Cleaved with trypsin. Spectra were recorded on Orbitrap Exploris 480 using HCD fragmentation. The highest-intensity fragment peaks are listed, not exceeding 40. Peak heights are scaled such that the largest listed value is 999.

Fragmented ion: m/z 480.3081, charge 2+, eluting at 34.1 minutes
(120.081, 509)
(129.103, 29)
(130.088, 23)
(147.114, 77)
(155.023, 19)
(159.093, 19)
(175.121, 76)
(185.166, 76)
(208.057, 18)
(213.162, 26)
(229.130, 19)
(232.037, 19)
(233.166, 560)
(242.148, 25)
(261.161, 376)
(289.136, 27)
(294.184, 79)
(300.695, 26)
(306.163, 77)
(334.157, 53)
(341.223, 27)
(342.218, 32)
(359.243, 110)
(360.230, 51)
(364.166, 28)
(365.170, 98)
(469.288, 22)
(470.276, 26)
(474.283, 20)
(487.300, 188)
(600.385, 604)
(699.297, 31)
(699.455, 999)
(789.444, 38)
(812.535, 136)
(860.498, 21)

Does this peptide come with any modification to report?
No.

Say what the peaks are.
120.081	imm F
175.121	y1
185.166	int(LV-CO)
213.162	int(LV)
229.130	y2-NH3
233.166	a2
261.161	b2
300.695	y5^2
341.223	int(VLQ)
342.218	b3-H2O
359.243	y3
360.230	b3
469.288	y4-H2O
470.276	y4-NH3
487.300	y4
600.385	y5
699.455	y6
812.535	y7

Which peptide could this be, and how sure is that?
FLVLQLAR 0.99

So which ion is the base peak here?
The ion at m/z 699.455 is y6, corresponding to the last 6 residues (VLQLAR), charge 1+.

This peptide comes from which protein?
ADP-heptose--LPS heptosyltransferase (C3Y92_13350, A0A4P6HND8, Solidesulfovibrio carbinolicus), residues 4 to 11.

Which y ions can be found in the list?
y1, y3, y4, y5, y6 and y7.